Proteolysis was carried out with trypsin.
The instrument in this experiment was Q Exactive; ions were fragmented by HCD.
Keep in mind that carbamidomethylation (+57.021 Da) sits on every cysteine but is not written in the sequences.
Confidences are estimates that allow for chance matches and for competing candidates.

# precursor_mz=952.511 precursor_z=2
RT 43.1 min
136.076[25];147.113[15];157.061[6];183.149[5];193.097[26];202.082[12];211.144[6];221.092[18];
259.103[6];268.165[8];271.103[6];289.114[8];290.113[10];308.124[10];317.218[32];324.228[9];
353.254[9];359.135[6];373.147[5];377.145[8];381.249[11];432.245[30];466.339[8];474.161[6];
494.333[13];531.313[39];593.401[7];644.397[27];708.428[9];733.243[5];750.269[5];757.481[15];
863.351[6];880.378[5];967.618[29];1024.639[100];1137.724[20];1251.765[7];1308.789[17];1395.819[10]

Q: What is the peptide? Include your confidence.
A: GYSSNSGNIGPLLIVDGLK, very high, 99%

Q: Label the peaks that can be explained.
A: Imm-Y at 136.08; y1 at 147.11; int PL-28 at 183.15; a2 at 193.10; int SN at 202.08; int PL at 211.14; b2 at 221.09; int NSG at 259.10; int IGP at 268.17; int SSN-18 at 271.10; int SSN at 289.11; b3-18 at 290.11; b3 at 308.12; y3 at 317.22; int PLL at 324.23; int NSGN at 373.15; b4-18 at 377.15; int IGPL at 381.25; y4 at 432.25; y5 at 531.31; y6 at 644.40; b8-17 at 750.27; y7 at 757.48; b9-17 at 863.35; b9 at 880.38; y9 at 967.62; y10 at 1024.64; y11 at 1137.72; y12 at 1251.77; y13 at 1308.79; y14 at 1395.82

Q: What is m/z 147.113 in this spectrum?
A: The ion at m/z 147.113 is y1, corresponding to the last residue (K), charge 1+.

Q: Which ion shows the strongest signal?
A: The ion observed at m/z 1024.639 is y10. It represents the last 10 residues (GPLLIVDGLK), charge 1+.